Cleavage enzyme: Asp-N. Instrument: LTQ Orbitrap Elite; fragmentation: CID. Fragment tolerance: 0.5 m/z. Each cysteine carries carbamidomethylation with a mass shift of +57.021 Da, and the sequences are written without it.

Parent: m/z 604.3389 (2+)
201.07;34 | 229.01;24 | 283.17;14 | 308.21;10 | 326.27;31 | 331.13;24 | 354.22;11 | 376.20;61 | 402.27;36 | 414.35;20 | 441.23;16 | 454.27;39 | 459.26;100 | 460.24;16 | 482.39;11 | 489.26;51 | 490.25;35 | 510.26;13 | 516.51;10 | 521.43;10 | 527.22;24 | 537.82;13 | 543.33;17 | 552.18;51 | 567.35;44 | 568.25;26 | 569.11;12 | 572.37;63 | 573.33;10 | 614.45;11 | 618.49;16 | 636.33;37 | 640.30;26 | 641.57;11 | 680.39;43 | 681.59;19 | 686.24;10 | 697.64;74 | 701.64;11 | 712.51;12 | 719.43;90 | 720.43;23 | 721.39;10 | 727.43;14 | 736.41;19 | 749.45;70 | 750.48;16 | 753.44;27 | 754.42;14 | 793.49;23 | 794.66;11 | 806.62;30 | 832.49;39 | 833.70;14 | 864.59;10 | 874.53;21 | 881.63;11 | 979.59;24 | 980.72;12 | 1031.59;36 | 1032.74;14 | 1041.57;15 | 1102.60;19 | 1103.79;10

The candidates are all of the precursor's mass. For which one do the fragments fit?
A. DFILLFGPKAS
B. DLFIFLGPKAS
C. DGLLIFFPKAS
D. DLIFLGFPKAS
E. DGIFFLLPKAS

Answer B: DLFIFLGPKAS. How many b and y ions match? 12 for A, 17 for B, 6 for C, 11 for D and 6 for E.

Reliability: 99%
Assigned peaks:
* 201.07 = a2
* 229.01 = b2
* 376.20 = b3
* 402.27 = y4
* 441.23 = y5-H2O
* 459.26 = y5
* 460.24 = y5 isotope
* 489.26 = b4
* 516.51 = b9++
* 572.37 = y6
* 573.33 = y6 isotope
* 636.33 = b5
* 719.43 = y7
* 720.43 = y7 isotope
* 749.45 = b6
* 750.48 = b6 isotope
* 832.49 = y8
* 979.59 = y9
* 980.72 = y9 isotope
* 1031.59 = b9
* 1032.74 = b9 isotope
* 1102.60 = b10
* 1103.79 = b10 isotope